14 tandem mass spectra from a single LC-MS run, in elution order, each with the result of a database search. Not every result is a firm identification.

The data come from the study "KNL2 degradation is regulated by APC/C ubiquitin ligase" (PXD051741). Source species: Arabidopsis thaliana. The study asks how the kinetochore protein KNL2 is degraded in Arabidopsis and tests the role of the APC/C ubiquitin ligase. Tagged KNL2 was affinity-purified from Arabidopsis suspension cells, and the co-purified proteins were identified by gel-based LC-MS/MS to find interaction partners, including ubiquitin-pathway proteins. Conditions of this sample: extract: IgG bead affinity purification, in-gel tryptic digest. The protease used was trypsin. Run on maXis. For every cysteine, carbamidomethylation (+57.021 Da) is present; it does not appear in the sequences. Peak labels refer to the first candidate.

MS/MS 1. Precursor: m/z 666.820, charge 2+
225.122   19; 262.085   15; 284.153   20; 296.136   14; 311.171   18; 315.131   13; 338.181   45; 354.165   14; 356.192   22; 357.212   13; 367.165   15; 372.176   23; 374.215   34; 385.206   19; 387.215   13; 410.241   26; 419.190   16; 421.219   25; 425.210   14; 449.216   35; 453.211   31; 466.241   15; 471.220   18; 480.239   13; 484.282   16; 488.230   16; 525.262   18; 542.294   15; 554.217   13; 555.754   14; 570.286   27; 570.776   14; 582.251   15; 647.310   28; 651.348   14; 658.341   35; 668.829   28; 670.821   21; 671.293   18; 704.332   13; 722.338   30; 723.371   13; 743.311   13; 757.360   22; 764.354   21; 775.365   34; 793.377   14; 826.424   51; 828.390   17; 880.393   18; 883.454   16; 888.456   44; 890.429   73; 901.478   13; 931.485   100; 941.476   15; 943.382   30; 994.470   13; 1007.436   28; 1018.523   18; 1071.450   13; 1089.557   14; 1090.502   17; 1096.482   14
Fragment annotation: {"y9": 931.485, "y9++": 466.241, "y10 +S": 1018.523, "y11 +A": 1089.557, "b3 +ENA": 315.131}
Candidate sequences:
  ENASPSETASALR (90%)
Modified residues: none | Formula: C53H89N17O23 | Matched intensity: 11% | Bonds covered: 3 of 12

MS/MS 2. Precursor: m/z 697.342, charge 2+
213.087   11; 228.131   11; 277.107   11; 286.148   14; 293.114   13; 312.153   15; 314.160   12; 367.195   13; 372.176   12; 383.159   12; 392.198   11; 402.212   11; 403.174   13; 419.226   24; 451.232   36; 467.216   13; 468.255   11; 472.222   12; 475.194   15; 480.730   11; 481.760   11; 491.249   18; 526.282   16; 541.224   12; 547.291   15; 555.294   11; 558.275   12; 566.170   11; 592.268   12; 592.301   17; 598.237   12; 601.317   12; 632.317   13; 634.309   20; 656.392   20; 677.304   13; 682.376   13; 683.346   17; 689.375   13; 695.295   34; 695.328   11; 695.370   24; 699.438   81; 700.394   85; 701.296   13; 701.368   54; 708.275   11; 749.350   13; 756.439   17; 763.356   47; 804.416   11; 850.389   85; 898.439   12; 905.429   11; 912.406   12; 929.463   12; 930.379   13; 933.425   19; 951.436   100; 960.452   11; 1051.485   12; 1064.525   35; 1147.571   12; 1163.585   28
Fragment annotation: {"y5": 547.291, "y7 +SE": 763.356, "y8 +S": 850.389, "y9 +T": 951.436, "y10 +L": 1064.525, "y11 +V": 1163.585, "y9-H2O": 933.425, "y9-H2O++": 467.216, "b2-H2O": 213.087, "b3-H2O": 312.153, "b5-H2O": 526.282}
Candidate sequences:
  ETVLTSSEDGSLR (99%)
Modified residues: none | Formula: C56H96N16O25 | Matched intensity: 29% | Bonds covered: 6 of 12

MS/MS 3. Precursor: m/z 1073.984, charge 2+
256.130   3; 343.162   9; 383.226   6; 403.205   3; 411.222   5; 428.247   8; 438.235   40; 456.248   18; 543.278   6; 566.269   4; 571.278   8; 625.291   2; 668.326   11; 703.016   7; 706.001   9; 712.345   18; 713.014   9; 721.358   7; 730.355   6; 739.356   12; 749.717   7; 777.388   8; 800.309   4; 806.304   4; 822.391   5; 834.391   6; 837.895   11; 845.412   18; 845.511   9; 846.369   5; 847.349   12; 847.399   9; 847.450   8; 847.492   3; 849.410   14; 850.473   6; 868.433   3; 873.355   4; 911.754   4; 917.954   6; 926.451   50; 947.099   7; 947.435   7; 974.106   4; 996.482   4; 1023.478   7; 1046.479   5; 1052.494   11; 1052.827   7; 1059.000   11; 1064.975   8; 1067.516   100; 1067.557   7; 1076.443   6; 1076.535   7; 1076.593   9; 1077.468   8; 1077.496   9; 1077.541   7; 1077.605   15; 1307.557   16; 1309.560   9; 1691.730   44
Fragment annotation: {"y15": 1307.557, "y19": 1691.730, "y19++": 846.369, "b3 +SPA": 256.130, "b4 +S": 343.162, "b5 +L": 456.248, "b7 +PD": 668.326, "b8 +A": 739.356, "b5-H2O": 438.235, "b8-H2O": 721.358, "b9-H2O": 822.391, "precursor-H2O++": 1064.975}
Candidate sequences:
  SPASLPDATPFTDGGGGGGGDTGR (90%)
Modified residues: none | Formula: C88H135N27O36 | Matched intensity: 26% | Bonds covered: 6 of 23 | Protein match: AMP deaminase (AMPD, O80452)

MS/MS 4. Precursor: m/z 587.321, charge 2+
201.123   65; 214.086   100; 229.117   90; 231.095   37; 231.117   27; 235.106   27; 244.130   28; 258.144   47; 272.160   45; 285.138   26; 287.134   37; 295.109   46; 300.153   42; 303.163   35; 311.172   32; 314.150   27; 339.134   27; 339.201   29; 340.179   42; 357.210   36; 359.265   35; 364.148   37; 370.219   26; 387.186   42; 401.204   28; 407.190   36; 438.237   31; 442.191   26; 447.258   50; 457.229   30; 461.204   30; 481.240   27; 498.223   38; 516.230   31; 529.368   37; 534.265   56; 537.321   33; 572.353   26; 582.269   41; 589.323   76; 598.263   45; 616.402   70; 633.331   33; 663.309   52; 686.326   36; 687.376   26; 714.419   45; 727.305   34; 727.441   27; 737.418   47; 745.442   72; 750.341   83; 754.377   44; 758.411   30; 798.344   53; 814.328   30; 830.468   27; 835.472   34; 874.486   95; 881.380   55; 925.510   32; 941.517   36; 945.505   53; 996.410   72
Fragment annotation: {"y3 +VLK": 359.265, "y5 +GL": 529.368, "y6 +S": 616.402, "y7 +E": 745.442, "y8 +E": 874.486, "b2 +DL": 229.117, "b3 +A": 300.153, "y7-H2O": 727.441, "a2": 201.123, "a3": 272.160, "internal SGL": 258.144, "internal SGLV": 357.210, "internal ESGL": 387.186}
Candidate sequences:
  DLAEESGLVLK (99%)
Modified residues: none | Formula: C51H88N12O19 | Matched intensity: 26% | Bonds covered: 6 of 10

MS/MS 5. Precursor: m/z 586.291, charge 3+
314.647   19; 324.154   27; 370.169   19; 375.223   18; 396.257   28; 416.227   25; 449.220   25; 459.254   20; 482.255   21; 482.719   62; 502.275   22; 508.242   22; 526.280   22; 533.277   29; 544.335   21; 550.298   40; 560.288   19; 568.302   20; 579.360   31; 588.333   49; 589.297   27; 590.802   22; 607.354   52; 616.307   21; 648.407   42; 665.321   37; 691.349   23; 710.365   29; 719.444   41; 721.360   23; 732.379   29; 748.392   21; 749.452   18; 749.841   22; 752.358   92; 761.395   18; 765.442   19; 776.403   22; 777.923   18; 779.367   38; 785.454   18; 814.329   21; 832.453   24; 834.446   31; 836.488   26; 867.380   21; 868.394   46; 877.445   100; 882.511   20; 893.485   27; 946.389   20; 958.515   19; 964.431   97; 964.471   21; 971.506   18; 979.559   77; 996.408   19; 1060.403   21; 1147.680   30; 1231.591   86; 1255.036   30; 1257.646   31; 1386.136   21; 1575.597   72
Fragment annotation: {"y4": 550.298, "y5 +D": 665.321, "y6 +S": 752.358, "y7 +D": 867.380, "y8 +P": 964.431, "y8++": 482.719, "y11 +PGI": 1231.591, "y11++": 616.307, "b4": 526.280, "y4-NH3": 533.277, "b7-NH3": 776.403, "internal KPGI": 396.257, "internal PNKPGI": 607.354}
Candidate sequences:
  WPNKPGIPDSDLFDR (90%)
Modified residues: none | Formula: C80H117N21O24 | Matched intensity: 30% | Bonds covered: 6 of 14

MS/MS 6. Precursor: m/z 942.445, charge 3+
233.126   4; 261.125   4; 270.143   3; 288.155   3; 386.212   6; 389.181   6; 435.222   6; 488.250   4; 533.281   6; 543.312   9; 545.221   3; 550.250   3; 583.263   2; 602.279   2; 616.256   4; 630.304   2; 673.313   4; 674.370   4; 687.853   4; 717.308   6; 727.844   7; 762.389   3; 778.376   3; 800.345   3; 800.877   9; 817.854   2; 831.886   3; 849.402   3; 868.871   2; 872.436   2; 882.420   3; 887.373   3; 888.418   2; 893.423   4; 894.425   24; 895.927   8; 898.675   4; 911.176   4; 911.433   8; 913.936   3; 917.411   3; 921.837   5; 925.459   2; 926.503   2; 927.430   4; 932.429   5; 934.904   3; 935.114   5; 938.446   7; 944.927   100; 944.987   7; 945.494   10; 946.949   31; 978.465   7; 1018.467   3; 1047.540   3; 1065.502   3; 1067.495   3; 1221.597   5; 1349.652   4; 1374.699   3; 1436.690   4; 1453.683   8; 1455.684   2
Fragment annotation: {"y3 +PNR": 386.212, "y4 +F": 533.281, "y6 +QT": 762.389, "y8 +SE": 978.465, "y12": 1374.699, "y12++": 687.853, "b5": 545.221, "b6 +A": 616.256, "b7 +T": 717.308, "b8-H2O": 800.345, "b9-H2O": 887.373}
Candidate sequences:
  DTQEAATTSGDSISSPISVSEQTFPNR (90%)
Modified residues: none | Formula: C116H185N33O49 | Matched intensity: 11% | Bonds covered: 8 of 26

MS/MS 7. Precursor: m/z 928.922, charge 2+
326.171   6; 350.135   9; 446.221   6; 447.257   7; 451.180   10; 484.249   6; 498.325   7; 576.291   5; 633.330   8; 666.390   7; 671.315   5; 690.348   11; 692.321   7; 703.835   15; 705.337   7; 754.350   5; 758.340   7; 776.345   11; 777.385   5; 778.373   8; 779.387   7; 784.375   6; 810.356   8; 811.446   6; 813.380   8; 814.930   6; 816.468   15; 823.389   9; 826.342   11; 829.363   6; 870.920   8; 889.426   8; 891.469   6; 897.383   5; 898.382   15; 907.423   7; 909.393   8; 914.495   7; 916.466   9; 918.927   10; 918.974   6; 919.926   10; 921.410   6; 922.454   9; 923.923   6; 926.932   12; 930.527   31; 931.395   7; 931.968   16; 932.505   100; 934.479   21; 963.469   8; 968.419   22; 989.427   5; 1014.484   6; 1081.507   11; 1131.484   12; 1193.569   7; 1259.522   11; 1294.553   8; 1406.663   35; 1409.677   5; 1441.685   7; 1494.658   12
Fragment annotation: {"y7": 826.342, "y8 +A": 897.383, "y9 +A": 968.419, "y10 +I": 1081.507, "y13 +PDI": 1406.663, "y13++": 703.835, "y14++ +T": 754.350, "b3 +DAY": 350.135, "b4 +T": 451.180, "b7 +PDI": 776.345, "b8 +I": 889.426, "b7-H2O": 758.340, "precursor-H2O++": 919.926, "internal PDI": 326.171}
Candidate sequences:
  DAYTPDIIAASDCM(ox)LGK (90%)
Modified residues: oxidation on M14 | Formula: C78H125N19O29S2 | Matched intensity: 24% | Bonds covered: 6 of 16

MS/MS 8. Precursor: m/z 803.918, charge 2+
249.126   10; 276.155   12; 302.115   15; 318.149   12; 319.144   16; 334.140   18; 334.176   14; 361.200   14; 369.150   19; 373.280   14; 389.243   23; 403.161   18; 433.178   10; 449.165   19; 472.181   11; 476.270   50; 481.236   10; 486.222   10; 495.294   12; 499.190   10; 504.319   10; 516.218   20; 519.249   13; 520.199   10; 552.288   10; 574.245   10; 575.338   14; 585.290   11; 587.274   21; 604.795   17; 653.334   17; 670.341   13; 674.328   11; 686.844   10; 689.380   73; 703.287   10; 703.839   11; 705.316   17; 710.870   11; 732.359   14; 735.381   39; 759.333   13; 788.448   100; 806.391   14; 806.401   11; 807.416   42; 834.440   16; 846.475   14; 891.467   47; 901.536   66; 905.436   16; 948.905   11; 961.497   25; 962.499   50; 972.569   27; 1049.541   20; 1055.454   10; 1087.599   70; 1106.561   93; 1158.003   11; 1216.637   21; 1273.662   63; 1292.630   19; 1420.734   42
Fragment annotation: {"y2 +EK": 276.155, "y3 +I": 389.243, "y4 +S": 476.270, "y5 +V": 575.338, "y6 +N": 689.380, "y7 +V": 788.448, "y8 +L": 901.536, "y9 +A": 972.569, "y10 +D": 1087.599, "y11 +E": 1216.637, "y12 +G": 1273.662, "y13 +F": 1420.734, "y13++": 710.870, "b3 +SVF": 334.176, "internal FGE": 334.140, "internal FGED": 449.165}
Candidate sequences:
  SVFGEDALVNVSIEK (99%)
Modified residues: none | Formula: C71H115N17O25 | Matched intensity: 42% | Bonds covered: 12 of 14

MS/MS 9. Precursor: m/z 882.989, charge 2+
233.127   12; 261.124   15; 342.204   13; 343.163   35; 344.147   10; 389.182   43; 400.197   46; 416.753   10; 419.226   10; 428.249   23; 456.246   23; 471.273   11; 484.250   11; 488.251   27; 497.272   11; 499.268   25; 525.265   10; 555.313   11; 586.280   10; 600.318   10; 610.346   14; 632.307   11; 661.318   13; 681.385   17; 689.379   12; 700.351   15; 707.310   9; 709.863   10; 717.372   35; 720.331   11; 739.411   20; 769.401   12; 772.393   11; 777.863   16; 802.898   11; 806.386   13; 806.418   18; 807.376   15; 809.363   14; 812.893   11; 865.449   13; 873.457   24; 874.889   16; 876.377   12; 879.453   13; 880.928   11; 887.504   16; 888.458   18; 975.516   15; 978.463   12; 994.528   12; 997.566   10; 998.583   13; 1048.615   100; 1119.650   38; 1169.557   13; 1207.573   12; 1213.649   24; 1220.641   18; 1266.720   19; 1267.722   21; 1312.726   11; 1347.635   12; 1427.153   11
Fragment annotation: {"y7": 739.411, "y10 +PIV": 1048.615, "y11 +A": 1119.650, "y12 +F": 1266.720, "b3 +WVN": 400.197, "b4 +V": 499.268, "b6 +FA": 717.372, "b6-NH3": 700.351, "a4": 471.273, "a6": 689.379, "internal PVAST": 456.246, "y12 isotope": 1267.722}
Candidate sequences:
  WVNVFAPIVPVASTHK (90%)
Modified residues: none | Formula: C85H129N21O20 | Matched intensity: 33% | Bonds covered: 5 of 15

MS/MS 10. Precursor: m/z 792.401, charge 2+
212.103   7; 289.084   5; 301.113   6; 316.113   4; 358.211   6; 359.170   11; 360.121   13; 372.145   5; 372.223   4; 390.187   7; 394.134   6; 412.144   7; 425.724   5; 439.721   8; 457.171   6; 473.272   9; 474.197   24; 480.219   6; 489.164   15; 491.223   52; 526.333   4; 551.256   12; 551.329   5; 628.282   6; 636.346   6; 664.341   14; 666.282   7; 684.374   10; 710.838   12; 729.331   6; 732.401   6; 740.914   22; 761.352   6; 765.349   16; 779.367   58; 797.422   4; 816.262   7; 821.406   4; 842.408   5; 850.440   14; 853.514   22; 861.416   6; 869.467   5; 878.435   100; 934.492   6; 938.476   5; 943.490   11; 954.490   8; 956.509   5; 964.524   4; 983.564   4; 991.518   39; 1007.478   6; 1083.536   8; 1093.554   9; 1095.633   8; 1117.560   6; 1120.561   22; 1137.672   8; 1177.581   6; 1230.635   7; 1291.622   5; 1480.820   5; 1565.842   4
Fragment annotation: {"y3 +PQK": 372.223, "y4 +T": 473.272, "y8": 853.514, "y10 +LE": 1095.633, "b2 +(ac)-MD": 289.084, "b3 +A": 360.121, "b4 +E": 489.164, "b12-H2O": 1291.622}
Candidate sequences:
  (ac)-MDAELEPVALTPQK (90%)
Modified residues: acetylation on the N-terminus | Formula: C69H114N16O24S | Matched intensity: 11% | Bonds covered: 6 of 13

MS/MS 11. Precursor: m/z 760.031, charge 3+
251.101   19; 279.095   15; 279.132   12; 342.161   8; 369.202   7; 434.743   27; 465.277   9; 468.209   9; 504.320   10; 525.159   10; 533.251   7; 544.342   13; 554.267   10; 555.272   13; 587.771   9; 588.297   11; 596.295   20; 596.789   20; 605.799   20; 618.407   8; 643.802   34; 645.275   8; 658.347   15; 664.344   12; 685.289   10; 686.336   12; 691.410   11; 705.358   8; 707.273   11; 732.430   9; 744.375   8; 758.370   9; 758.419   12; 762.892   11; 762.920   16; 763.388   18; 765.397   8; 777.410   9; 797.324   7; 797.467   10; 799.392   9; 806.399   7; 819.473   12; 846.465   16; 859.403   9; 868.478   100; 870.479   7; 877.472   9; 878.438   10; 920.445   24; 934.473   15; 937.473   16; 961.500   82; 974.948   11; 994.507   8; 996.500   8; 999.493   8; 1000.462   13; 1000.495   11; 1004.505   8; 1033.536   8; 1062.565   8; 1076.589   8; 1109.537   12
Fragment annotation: {"y3 +HGR": 369.202, "y6 +AAF": 658.347, "y8 +PI": 868.478, "y8++": 434.743, "y15++": 777.410, "y17++ +SI": 877.472, "y19++ +MD": 1000.495, "b2 +DY": 279.095, "b4 +MD": 525.159, "b6-H2O": 707.273, "a2": 251.101}
Candidate sequences:
  DYMDSIGDSVDLVPIAAFHGR (90%)
Modified residues: none | Formula: C100H152N26O33S | Matched intensity: 25% | Bonds covered: 6 of 20

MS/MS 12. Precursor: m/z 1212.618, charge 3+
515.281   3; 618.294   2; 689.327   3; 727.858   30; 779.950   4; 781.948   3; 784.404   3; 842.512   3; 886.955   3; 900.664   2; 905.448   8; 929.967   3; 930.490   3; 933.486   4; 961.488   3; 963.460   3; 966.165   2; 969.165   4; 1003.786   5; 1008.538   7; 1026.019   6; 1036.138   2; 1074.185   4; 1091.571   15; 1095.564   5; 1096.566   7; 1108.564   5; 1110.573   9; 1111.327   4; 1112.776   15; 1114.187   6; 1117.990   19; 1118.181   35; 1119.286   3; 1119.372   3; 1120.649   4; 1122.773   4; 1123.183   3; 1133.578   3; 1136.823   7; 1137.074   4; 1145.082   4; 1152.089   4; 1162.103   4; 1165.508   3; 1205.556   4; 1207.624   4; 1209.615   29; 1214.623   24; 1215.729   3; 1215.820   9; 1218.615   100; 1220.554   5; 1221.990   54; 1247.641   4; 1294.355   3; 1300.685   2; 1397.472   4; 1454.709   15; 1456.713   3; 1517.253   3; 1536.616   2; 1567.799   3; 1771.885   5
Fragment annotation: {"y13": 1454.709, "y13++": 727.858, "y14 +I": 1567.799, "y14++": 784.404, "y21++": 1152.089, "y24++ +PLS": 1300.685, "b7": 689.327, "b17": 1771.885}
Candidate sequences:
  M(ox)QIGSGVPYSPLSPLDIPTVIPPSDTPQSEVLER (60%)

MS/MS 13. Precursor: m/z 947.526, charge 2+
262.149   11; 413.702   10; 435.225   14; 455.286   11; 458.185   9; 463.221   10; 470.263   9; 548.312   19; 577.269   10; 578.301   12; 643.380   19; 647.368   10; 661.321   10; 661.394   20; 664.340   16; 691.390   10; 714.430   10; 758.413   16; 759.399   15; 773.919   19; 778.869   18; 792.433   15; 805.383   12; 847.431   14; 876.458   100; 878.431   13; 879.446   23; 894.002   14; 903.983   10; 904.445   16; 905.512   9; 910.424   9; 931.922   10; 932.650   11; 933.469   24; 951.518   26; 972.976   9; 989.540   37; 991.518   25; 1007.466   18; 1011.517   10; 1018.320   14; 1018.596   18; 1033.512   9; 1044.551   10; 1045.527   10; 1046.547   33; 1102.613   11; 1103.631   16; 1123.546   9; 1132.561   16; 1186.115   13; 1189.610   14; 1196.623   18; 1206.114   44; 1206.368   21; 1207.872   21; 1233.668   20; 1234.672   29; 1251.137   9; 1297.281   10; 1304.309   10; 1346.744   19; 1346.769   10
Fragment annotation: {"y8": 876.458, "y9 +L": 989.540, "y10 +L": 1102.613, "y11 +M": 1233.668, "y12 +L": 1346.744, "b4": 435.225, "b5 +L": 548.312, "b6 +L": 661.394, "b7 +M": 792.433, "b8 +L": 905.512, "b9 +L": 1018.596, "b6-H2O": 643.380, "y11 isotope": 1234.672}
Candidate sequences:
  TLYGLLMLLPQQSAAFK (90%)
Modified residues: none | Formula: C89H144N20O23S | Matched intensity: 31% | Bonds covered: 6 of 16

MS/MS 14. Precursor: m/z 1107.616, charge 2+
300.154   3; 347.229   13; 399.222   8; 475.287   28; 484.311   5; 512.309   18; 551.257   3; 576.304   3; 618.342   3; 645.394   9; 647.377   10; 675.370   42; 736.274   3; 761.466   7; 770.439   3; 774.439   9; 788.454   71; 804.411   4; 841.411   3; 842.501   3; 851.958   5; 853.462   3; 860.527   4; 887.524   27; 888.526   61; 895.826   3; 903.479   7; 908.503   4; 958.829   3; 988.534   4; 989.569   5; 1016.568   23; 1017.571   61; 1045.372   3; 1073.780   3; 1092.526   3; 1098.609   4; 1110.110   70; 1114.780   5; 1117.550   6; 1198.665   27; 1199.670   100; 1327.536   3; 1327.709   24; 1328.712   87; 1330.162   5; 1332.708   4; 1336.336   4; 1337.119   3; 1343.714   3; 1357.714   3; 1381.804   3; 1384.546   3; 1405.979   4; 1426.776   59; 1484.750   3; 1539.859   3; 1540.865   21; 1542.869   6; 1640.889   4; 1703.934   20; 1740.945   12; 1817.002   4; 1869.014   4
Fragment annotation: {"y3 +SLK": 347.229, "y4 +Q": 475.287, "y6 +AV": 645.394, "y9 +DEV": 988.534, "y11 +PI": 1198.665, "y12 +E": 1327.709, "y13 +V": 1426.776, "y14 +L": 1539.859, "y14++": 770.439, "y15++ +Y": 851.958, "y16++ +L": 908.503, "b3 +GLE": 300.154, "b4 +V": 399.222, "b5 +L": 512.309, "b6 +Y": 675.370, "b7 +L": 788.454, "b8 +V": 887.524, "b9 +E": 1016.568, "b15": 1640.889, "a5": 484.311, "a6": 647.377, "precursor-H2O++": 1098.609}
Candidate sequences:
  GLEVLYLVEPIDEVAVQSLK (98%)
Modified residues: none | Formula: C102H168N22O32 | Matched intensity: 41% | Bonds covered: 12 of 19